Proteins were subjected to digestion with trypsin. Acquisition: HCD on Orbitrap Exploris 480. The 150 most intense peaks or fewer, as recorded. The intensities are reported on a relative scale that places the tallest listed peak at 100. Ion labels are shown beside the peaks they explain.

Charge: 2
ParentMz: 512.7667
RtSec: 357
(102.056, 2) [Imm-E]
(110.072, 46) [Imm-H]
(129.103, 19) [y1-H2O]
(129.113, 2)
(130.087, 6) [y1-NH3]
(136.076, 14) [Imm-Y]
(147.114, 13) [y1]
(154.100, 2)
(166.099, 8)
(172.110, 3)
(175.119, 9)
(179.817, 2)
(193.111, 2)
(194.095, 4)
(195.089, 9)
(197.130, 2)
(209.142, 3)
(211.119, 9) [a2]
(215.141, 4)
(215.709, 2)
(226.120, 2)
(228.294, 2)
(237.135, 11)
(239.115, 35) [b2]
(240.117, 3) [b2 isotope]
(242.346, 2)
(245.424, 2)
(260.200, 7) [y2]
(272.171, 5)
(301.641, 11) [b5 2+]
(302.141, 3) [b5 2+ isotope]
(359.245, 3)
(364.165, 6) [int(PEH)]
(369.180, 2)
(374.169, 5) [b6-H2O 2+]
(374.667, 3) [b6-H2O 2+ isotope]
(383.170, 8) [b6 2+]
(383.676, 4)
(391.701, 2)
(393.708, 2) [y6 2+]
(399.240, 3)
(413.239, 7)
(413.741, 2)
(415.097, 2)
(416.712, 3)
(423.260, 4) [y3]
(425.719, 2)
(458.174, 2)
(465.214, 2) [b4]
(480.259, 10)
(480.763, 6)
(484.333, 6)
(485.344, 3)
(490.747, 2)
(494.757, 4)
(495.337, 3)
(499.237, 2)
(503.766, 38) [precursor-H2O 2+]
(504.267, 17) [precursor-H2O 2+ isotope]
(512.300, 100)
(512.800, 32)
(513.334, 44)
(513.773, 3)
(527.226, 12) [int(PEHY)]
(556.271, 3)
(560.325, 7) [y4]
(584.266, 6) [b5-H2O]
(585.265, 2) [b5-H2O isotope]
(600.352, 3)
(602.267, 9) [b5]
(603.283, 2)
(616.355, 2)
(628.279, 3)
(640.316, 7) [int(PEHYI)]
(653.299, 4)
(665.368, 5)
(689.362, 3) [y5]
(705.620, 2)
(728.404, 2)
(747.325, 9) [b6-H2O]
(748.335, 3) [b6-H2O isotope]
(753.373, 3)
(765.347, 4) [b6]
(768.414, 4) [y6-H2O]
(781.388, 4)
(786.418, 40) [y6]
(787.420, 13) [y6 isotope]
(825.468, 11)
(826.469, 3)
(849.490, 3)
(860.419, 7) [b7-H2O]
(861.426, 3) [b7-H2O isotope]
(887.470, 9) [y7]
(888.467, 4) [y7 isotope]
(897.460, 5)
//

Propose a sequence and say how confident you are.
HTPEHYIK
Estimated confidence: 0.99

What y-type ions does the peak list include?
y1, y2, y3, y4, y5, y6 and y7.

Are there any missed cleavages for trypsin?
None.

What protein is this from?
NAD dependent epimerase/dehydratase family (DEACI_2078, A0A8S0X7A8), residues 146 to 153.

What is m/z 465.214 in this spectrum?
You are looking at b4 at m/z 465.214, which corresponds to the first 4 residues (HTPE), charge 1+.